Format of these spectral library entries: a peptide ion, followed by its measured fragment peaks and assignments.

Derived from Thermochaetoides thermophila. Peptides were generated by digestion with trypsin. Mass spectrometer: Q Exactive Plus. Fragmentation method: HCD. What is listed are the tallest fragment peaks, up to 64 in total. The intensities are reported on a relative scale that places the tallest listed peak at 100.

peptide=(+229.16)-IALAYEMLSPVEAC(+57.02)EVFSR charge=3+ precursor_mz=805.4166
102.055 7 immonium E
104.053 17 immonium M
120.080 3 immonium F
132.617 2
136.075 19 immonium Y
157.097 2 internal SP-CO
169.133 12 internal PV-CO
173.460 2
173.469 17
175.118 4 y1
185.091 3 internal SP
197.128 10 internal PV
201.123 5 internal LS
230.170 5 intact tag
248.180 5
262.150 5 y2
293.113 5 internal YE
326.169 7 internal PVE
332.164 3 internal MLS
343.253 4 b1
376.275 7
381.241 4
397.206 2 internal PVEA
409.219 9 y3
414.291 8 b2
445.762 5
508.287 8 y4
527.374 12 b3
597.283 7 y10(2+)
597.411 2
598.411 43 b4
600.357 3
611.341 3
637.327 6 y5
641.375 3
733.481 3 a5
755.434 3
761.475 33 b5
765.387 2
785.347 3
797.360 13 y6
828.450 2
862.520 5 a6
868.396 26 y7
889.515 4
890.516 100 b6
979.429 4 y8-H2O
993.564 4 a7
997.438 42 y8
1018.540 3
1020.548 3
1021.557 45 b7
1096.505 14 y9
1134.641 13 b8
1175.553 2 y10-H2O
1176.543 2 y10-NH3
1193.558 81 y10
1203.666 5 b9-H2O
1221.682 7 b9
1262.588 3 y11-H2O
1280.590 31 y11
1393.664 7 y12
1524.708 2 y13
1930.009 3
Estimated confidence: high, 99%

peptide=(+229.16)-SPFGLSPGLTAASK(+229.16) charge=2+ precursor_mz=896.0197
120.080 5 immonium F
159.091 8
169.097 7
173.149 8
173.464 18
176.159 7
230.170 74 intact tag
240.133 6
248.180 18
289.207 16 a1
302.149 8 internal PFG
317.201 51 b1
376.274 33 y1
399.197 6
425.212 7
463.306 24 y2
487.296 6 y8(2+)
496.248 7
502.265 6 internal PFGLS
505.316 7
534.343 18 y3
554.806 5
561.322 10 b3
563.307 6
567.286 7
571.364 7
572.315 8
605.383 14 y4
618.344 22 b4
634.357 11
638.326 7
658.396 6
703.434 16 a5
706.429 24 y5
709.362 5
729.434 23
731.428 37 b5
737.928 10 y13(2+)
780.408 5
790.464 7 a6
800.448 6 b6-H2O
818.459 54 b6
828.502 23
874.508 5
876.535 10 y7
887.018 20 p-H2O(2+)
972.543 6
973.586 100 y8
1060.619 43 y9
1085.613 6 b9
1186.664 6 b10
1230.725 15 y11
1257.698 6 b11
1259.665 17
1285.648 8
1302.666 5
1303.670 5
1328.738 6 b12
1330.700 5
1377.796 5 y12
1474.841 28 y13
1633.917 12
1634.916 15
1636.920 17
Estimated confidence: high, 99%